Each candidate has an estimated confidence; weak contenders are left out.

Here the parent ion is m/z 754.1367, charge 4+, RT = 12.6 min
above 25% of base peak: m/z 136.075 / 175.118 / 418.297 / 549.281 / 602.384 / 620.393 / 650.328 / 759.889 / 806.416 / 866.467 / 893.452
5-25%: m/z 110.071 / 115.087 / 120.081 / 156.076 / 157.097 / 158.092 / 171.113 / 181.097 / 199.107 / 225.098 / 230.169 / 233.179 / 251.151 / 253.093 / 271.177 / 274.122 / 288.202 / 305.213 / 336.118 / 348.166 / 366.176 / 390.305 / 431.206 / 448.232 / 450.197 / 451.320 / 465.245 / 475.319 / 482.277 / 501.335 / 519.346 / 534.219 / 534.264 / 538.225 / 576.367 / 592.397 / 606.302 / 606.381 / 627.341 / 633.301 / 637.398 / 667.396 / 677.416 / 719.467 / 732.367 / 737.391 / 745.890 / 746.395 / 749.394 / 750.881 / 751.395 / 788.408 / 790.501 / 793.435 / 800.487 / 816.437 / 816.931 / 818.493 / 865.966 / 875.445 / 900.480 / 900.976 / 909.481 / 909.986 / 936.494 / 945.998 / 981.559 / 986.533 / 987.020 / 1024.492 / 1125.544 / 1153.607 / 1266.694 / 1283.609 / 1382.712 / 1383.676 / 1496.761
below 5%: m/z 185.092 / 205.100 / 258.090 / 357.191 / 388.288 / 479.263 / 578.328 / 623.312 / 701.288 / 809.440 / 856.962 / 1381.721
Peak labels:
y1 +R	175.118
y2 +L	288.202
y3 +C(+57.02)	448.232
y4 +T	549.281
y5 +T	650.328
y6 +V	749.394
y7 +G	806.416
y8 +S	893.452
y9 +M	1024.492
y10 +T	1125.544
y12 +SA	1283.609
b1 +(+304.21)-L	418.297
b2 +T	519.346
b3 +T	620.393
b5 +PT	818.493
b6 +Y	981.559
b8 +GD	1153.607
b9 +L	1266.694
b10 +N(+0.98)	1381.721
b11++ +H	759.889
b12++ +L	816.437
b13++ +V	865.966
b14++ +S	909.481
y1-NH3	158.092
y2-NH3	271.177
y3-NH3	431.206
y5-NH3	633.301
y6-NH3	732.367
y7-H2O	788.408
y8-H2O	875.445
b2-H2O	501.335
b3-H2O	602.384
b5-H2O	800.487
b11-H2O++	750.881
b13-H2O++	856.962
b14-H2O++	900.480
b14-NH3++	900.976
b15-NH3++	936.494
b16-H2O++	986.533
b16-NH3++	987.020
a1	390.305
a3	592.397
a5	790.501
int. GV	157.097
int. TP-CO	171.113
int. TP-H2O	181.097
int. TP	199.107
int. N(+0.98)H-CO	225.098
int. HL	251.151
int. N(+0.98)H	253.093
int. C(+57.02)L	274.122
int. YGD	336.118
int. LN(+0.98)H	366.176
int. N(+0.98)HLV	465.245
int. LN(+0.98)HL	479.263
int. PTYGD	534.219
immonium H	110.071
immonium Y	136.075
cleaved tag	305.213
b12++ isotope	816.931
b14++ isotope	909.986
Top hit: (+304.21)-LTTPTYGDLN(+0.98)HLVSATMSGVTTC(+57.02)LR
Match probability: 95%
Next best: none in contention
Modifications: a TMTpro tag on the N-terminus, deamidation on N10 and carbamidomethylation on C23
Molecular formula: C123[13C]7H214N32[15N]2O43S2
Neutral mass: 3012.518 Da
Order not fixed by the main ion series: P4-T5, G7-D8

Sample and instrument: The material is from Homo sapiens. The sample: run type: fraction series; material: spinal cord tissue; extract: high-pH reversed-phase peptide fraction; fraction: 05. Protein digestion was performed with trypsin. Setup: Orbitrap Astral, HCD.